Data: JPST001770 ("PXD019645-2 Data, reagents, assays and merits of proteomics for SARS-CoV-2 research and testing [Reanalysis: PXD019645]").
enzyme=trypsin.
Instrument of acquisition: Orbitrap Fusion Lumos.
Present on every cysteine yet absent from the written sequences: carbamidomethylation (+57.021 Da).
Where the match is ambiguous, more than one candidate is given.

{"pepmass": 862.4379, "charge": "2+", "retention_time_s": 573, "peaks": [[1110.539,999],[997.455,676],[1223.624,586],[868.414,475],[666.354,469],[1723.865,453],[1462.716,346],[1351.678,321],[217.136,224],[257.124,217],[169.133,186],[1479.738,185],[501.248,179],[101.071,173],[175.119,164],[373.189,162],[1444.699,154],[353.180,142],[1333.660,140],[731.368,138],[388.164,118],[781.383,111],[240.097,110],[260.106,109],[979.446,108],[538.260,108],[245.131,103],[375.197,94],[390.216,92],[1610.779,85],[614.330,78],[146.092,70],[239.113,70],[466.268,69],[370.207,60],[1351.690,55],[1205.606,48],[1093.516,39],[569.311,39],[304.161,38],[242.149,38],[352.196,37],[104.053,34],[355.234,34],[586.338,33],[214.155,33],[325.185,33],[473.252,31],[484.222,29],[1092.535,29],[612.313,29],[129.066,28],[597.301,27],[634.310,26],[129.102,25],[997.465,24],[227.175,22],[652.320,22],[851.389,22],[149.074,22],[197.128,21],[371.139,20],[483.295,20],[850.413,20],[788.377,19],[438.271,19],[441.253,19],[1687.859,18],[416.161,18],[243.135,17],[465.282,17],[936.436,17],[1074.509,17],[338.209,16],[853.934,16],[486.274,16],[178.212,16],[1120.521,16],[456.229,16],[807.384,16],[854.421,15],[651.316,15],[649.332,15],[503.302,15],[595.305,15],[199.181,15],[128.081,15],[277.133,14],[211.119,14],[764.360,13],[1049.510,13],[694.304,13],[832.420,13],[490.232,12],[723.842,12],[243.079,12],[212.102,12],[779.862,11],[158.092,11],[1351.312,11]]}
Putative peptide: LMQQLLESDKYAER
Confidence: confident, 99%
Other contenders: n/a
Modified residues: none; Molecular formula: C74H122N20O25S; Calculated mass: 1722.8611 Da; Matched intensity: 78%; Cleavages seen: 13 of 13; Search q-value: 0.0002; Measured neutral mass: 1722.861 Da; Residues whose order the peaks leave open: none
Peaks accounted for: 101.071 Q immonium, 104.053 M immonium, 158.092 y1-NH3+, 175.119 y1+, 199.181 int LL-CO, 214.155 int QL-CO, 217.136 a2+, 227.175 int LL, 242.149 int QL, 243.135 int LE, 245.131 b2+, 257.124 int QQ, 260.106 int MQ, 304.161 y2+, 355.234 int QLL, 370.207 int QQL, 373.189 b3+, 375.197 y3+, 388.164 int MQQ, 473.252 a4+, 483.295 int QQLL, 484.222 b4-NH3+, 501.248 b4+, 538.260 y4+, 586.338 a5+, 597.301 b5-NH3+, 612.313 y10++, 614.330 b5+, 649.332 y5-NH3+, 666.354 y5+, 731.368 y12-H2O++, 764.360 y6-NH3+, 781.383 y6+, 851.389 y7-NH3+, 868.414 y7+, 979.446 y8-H2O+, 997.455 y8+, 1092.535 y9-H2O+, 1093.516 y9-NH3+, 1110.539 y9+, 1205.606 y10-H2O+, 1223.624 y10+, 1333.660 y11-H2O+, 1351.690 y11+, 1462.716 y12-NH3+, 1479.738 y12+, 1610.779 y13+, 1723.865 precursor+